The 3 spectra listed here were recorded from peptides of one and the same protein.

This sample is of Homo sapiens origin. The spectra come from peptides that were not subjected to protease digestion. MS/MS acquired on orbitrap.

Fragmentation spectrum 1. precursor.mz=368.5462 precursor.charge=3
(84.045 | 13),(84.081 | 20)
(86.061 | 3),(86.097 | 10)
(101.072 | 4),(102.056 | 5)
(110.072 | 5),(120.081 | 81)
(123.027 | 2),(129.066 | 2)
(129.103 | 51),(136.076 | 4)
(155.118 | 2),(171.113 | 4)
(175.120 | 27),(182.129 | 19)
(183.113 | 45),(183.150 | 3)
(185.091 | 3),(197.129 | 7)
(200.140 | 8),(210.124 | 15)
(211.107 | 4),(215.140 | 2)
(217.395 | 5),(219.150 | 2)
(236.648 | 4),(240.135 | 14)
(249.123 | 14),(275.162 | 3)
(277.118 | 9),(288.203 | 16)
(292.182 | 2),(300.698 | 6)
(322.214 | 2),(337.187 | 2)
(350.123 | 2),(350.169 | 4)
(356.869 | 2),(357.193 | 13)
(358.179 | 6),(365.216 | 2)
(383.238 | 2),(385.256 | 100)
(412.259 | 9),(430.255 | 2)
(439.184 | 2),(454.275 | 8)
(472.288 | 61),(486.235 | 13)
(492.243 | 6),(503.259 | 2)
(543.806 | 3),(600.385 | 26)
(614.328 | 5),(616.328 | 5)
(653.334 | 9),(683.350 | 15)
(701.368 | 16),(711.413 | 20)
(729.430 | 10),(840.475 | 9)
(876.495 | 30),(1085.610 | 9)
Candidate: QVFEKSPLR
Confidence: secure
Alternative assignments: n/a
Labelled peaks:
- 385.256: y3
- 120.081: immonium F
- 472.288: y4
- 876.495: y7
- 175.120: y1
- 600.385: y5
- 711.413: y6-H2O
- 84.081: immonium K-NH3
- 701.368: b6-H2O
- 288.203: y2
- 210.124: b2-H2O
- 249.123: FE-CO internal
- 486.235: b4-H2O
- 84.045: immonium E-H2O
- 357.193: b3-H2O
- 86.097: immonium L/I
- 729.430: y6
- 277.118: FE internal
- 454.275: y4-H2O
- 200.140: a2
- 300.698: y5++
- 492.243: FEKS internal
- 358.179: b3-NH3
- 102.056: immonium E
- 614.328: b5-H2O
- 236.648: y4++
- 101.072: a1
- 211.107: b2-NH3
- 185.091: SP internal
- 292.182: y5-NH3++
- 365.216: y6++

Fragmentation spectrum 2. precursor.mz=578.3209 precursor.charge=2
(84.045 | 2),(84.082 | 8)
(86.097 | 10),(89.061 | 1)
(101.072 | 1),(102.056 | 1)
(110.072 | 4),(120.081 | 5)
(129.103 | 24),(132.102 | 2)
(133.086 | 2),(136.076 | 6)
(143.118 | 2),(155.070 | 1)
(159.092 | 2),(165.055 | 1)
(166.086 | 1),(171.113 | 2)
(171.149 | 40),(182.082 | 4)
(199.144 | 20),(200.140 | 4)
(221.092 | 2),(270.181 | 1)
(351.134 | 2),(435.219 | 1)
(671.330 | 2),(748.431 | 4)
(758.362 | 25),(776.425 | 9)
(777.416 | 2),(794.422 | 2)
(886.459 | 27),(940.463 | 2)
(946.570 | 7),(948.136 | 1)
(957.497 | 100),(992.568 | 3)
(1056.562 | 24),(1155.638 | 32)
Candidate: VVAKSRFWY
Confidence: secure
Alternative assignments: n/a
Labelled peaks:
- 957.497: y7
- 171.149: a2
- 1155.638: precursor
- 886.459: y6
- 758.362: y5
- 1056.562: y8
- 199.144: b2
- 84.082: immonium K-NH3
- 136.076: immonium Y
- 120.081: immonium F
- 200.140: AK internal
- 182.082: y1
- 159.092: immonium W
- 940.463: y7-NH3
- 143.118: VA-CO internal
- 671.330: y4
- 171.113: VA internal
- 270.181: b3
- 435.219: y6-NH3++

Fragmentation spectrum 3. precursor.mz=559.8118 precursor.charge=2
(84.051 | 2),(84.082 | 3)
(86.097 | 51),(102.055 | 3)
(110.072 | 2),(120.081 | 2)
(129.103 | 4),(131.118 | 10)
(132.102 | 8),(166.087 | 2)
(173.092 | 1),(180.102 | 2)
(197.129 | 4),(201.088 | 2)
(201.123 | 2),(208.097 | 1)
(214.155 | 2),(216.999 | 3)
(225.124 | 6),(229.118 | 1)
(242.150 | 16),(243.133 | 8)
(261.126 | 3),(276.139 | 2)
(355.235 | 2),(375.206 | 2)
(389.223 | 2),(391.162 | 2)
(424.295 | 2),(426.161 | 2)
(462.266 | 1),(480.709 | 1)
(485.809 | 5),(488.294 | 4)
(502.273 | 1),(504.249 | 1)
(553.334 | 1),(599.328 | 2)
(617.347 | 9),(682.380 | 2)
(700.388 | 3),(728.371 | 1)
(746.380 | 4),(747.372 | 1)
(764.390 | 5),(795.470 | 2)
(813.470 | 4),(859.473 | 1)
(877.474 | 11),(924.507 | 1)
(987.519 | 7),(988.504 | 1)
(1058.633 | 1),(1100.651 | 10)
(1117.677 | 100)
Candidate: IQIM(+15.99)KVEEI
Confidence: secure
Alternative assignments: n/a
Labelled peaks:
- 86.097: immonium L/I
- 242.150: b2
- 877.474: y7
- 617.347: y5
- 132.102: y1
- 243.133: y2-H2O
- 987.519: b8
- 225.124: b2-NH3
- 764.390: y6
- 813.470: y7-CH4SO
- 746.380: y6-H2O
- 488.294: IM(+15.99)KV internal
- 84.082: immonium K-NH3
- 102.055: immonium E
- 700.388: y6-CH4SO
- 214.155: a2
- 389.223: IM(+15.99)K internal
- 355.235: b3
- 375.206: M(+15.99)KV internal
- 502.273: b4
- 504.249: M(+15.99)KVE internal
- 988.504: y8-NH3
- 859.473: y7-H2O

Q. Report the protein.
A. Large ribosomal subunit protein eL20 (RPL18A, Q02543).

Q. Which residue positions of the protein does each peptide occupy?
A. VVAKSRFWY (38-46), QVFEKSPLR (66-74), IQIMKVEEI (124-132).

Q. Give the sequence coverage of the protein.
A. The peptides include 27 of the 176 residues of the protein (15%).